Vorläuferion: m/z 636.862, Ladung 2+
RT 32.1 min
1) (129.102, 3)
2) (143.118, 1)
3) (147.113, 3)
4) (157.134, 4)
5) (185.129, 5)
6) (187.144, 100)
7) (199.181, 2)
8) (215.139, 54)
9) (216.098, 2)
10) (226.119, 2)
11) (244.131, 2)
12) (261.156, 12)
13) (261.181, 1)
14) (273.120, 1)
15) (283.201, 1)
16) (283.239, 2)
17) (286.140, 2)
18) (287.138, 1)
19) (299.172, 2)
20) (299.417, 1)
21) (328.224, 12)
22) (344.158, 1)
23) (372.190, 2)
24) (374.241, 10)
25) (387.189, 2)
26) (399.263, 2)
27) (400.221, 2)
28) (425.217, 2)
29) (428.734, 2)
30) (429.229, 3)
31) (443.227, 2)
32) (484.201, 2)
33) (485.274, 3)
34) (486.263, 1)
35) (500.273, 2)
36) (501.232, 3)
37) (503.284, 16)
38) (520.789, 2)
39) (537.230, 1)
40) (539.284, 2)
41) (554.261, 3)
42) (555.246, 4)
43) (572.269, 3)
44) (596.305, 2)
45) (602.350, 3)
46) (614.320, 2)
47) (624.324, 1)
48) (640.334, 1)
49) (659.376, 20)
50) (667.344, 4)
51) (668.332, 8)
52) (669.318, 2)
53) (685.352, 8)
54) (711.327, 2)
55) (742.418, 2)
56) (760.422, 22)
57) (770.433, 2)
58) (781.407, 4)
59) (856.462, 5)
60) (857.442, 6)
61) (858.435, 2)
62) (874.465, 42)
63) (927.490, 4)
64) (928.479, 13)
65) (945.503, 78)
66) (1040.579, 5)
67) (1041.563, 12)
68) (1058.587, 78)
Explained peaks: {"187.144": "a2", "1058.587": "y10", "945.503": "y9", "215.139": "b2", "874.465": "y8", "760.422": "y7", "659.376": "y6", "503.284": "y4", "928.479": "y9-NH3", "328.224": "b3", "261.156": "y2", "1041.563": "y10-NH3", "374.241": "y3", "857.442": "y8-NH3", "1040.579": "y10-H2O", "185.129": "internal-IA", "856.462": "y8-H2O", "927.490": "y9-H2O", "157.134": "internal-IA-CO", "602.350": "y5", "129.102": "y1-H2O", "485.274": "y4-H2O", "147.113": "y1", "387.189": "internal-TGVE", "286.140": "internal-GVE", "216.098": "internal-NT", "244.131": "y2-NH3", "372.190": "internal-NTGV", "400.221": "internal-IANT", "399.263": "b4", "299.172": "internal-IAN", "428.734": "y8-H2O^2", "520.789": "y10-H2O^2", "742.418": "y7-H2O", "273.120": "internal-NTG", "287.138": "internal-ANT", "344.158": "internal-ANTG"}
Plausible peptides:
  TIIANTGVEINK (prob. 0.99)
Molecular formula: C55H97N15O19; Theoretical neutral mass: 1271.7085 Da; Matched intensity: 87%; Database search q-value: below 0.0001; Neutral mass: 1271.709 Da; Order taken from the database: T1-I2

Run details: The sample was taken from Staphylococcus aureus. Protein digestion was performed with trypsin. MS/MS acquired on Orbitrap Fusion Lumos.